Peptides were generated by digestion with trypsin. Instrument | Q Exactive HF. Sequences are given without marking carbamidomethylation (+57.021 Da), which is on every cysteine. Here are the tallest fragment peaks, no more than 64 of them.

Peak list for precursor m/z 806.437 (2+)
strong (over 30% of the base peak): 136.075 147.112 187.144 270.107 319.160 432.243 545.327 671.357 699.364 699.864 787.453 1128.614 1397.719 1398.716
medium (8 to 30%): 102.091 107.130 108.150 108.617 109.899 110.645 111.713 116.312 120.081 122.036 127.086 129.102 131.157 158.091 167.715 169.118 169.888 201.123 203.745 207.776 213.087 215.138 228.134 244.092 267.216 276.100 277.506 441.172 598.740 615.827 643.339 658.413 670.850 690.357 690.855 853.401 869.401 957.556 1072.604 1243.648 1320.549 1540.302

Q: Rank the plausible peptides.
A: {"TLGPDGNGIEIIIGDK": "99%"}

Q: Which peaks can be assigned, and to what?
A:
y1-H2O: 129.102
y1: 147.112
a2: 187.144
int. PD: 213.087
b2: 215.138
int. GPD: 270.107
y3: 319.160
y4: 432.243
int. PDGNG: 441.172
y5: 545.327
y6: 658.413
y13(2+): 670.850
y13(2+) 13C: 671.357
y14-H2O(2+): 690.357
y14-NH3(2+): 690.855
y14(2+): 699.364
y14(2+) 13C: 699.864
y7: 787.453
y9: 957.556
y11: 1128.614
y12: 1243.648
y14: 1397.719
y14 13C: 1398.716

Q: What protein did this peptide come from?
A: Glycine cleavage system P protein (LOC116297113, A0A6P8I0T1, Actinia tenebrosa), residues 235 to 250.

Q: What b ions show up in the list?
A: b2.

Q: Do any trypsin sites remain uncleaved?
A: None were missed.